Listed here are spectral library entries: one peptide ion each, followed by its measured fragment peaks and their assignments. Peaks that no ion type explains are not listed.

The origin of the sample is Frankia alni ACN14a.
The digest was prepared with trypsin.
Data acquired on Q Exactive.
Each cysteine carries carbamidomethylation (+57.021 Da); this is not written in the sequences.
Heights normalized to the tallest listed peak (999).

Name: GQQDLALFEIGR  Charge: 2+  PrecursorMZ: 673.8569
101.0715 295 imm Q
120.0811 182 imm F
158.0926 105 a2
169.0608 436 b2-NH3
175.1192 483 y1
185.1295 74 int LA
186.0875 671 b2
201.1234 207 int DL-CO
229.1180 371 int DL
232.1404 244 y2
244.0926 224 int QD
297.1199 142 b3-NH3
314.1447 77 b3
345.2242 278 y3
357.1748 81 int QDL
412.1424 104 b4-NH3
429.1731 84 b4
474.2666 283 y4
572.3113 164 y10-H2O++
621.3359 634 y5
734.4194 646 y6
788.4340 490 y7-NH3
805.4569 999 y7
901.5157 138 y8-NH3
918.5397 431 y8
1033.5688 515 y9
1144.6038 141 y10-NH3
1161.6276 431 y10
Match confidence: very strong

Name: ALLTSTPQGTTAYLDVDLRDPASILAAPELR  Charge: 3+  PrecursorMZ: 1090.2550
226.1184 39 int PQ
288.2028 71 y2
298.2123 103 b3
381.2492 40 b4-H2O
399.2600 110 b4
468.2815 67 b5-H2O
514.2974 31 y4
585.3357 21 y5
587.3410 23 b6
656.3760 22 y6
761.4413 175 y14++
769.4548 21 y7
818.9544 21 y15++
868.4894 101 y16++
926.0045 34 y17++
982.5464 40 y18++
1064.0779 56 y19++
1099.5968 55 y20++
1137.6636 227 y11
1150.1246 81 y21++
1200.6498 42 y22++
1229.1541 156 y23++
1252.6890 21 y12
1284.6740 33 y24-NH3++
1293.1840 41 y24++
1332.7050 46 y25-H2O++
1333.2032 83 y25-NH3++
1341.7103 999 y25++
1392.2345 123 y26++
1417.7390 55 b28-H2O++
1435.7495 161 y27++
1486.2749 108 y28++
1521.8765 102 y14
1542.8140 21 y29++
1735.9587 28 y16
Match confidence: very strong

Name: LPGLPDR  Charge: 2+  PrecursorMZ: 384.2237
70.0658 616 imm P
86.0970 578 imm L/I
112.0873 21 imm R-NH3
127.0871 30 int PG-CO
143.1178 17 int GL-CO
155.0814 266 int PG
158.0923 24 y1-NH3
171.1129 15 int GL
175.1190 267 y1
183.1492 182 a2
211.1440 76 b2
240.1701 41 a3
268.1656 159 b3
327.6818 999 y6++
370.1728 50 y3-NH3
387.1986 371 y3
500.2819 82 y4
557.3040 434 y5
654.3572 103 y6
Match confidence: very strong